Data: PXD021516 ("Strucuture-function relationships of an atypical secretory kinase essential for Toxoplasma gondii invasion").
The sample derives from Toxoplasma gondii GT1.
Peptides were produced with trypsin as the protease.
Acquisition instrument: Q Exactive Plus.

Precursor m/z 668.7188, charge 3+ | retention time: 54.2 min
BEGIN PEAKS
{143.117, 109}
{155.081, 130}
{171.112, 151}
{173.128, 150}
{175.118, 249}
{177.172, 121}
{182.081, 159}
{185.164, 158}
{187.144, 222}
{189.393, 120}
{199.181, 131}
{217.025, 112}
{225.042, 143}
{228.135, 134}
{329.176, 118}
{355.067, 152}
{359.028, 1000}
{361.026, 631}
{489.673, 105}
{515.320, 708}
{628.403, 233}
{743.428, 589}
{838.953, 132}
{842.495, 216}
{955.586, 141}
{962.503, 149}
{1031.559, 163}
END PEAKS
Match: VSSPHVIDLTLVDLPGITK
Chance of being right: 0.90
Other possibilities: none
Chemical formula: C91H154N22O28; Share of listed intensity explained: 32%; Protein: Dynamin-related protein DRPA (TGGT1_267800, A0A125YR14); Residues: 124-142; Taxon: Toxoplasma gondii; Neutral mass: 2003.135 Da; Residues the ladder does not order: V1-T10, P15-K19
Labelled peaks:
  515.32 y5
  628.40 y6
  743.43 y7
  842.50 y8
  955.59 y9
  1031.56 b10-H2O